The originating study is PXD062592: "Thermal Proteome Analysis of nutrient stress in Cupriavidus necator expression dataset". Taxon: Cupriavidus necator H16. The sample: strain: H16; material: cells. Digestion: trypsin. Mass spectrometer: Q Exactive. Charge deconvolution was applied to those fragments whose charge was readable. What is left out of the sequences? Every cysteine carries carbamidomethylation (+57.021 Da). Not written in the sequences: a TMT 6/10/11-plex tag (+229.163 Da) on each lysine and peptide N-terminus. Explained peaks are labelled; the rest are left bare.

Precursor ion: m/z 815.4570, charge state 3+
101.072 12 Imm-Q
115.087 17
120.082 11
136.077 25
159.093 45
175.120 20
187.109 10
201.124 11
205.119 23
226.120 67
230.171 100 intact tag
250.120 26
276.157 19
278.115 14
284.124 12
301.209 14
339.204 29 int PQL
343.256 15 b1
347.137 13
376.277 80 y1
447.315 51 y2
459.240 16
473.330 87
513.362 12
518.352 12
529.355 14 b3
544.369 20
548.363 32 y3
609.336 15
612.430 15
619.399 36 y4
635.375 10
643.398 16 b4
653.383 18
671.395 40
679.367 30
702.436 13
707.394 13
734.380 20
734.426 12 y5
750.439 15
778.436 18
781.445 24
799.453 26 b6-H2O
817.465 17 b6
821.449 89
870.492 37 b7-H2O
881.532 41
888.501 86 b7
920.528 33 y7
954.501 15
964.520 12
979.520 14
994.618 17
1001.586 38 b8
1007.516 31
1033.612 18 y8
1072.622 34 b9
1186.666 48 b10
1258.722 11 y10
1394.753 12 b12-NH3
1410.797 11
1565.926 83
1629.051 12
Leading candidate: ISVNSSAIANPQLVSDATAK (0.90)
Calculated monoisotopic mass: 2443.3688 Da; Error: -8.0 ppm; Intensity explained: 42%; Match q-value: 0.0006; Protein: Imidazole glycerol phosphate synthase subunit HisF (hisF, Q0K693); Species: Cupriavidus necator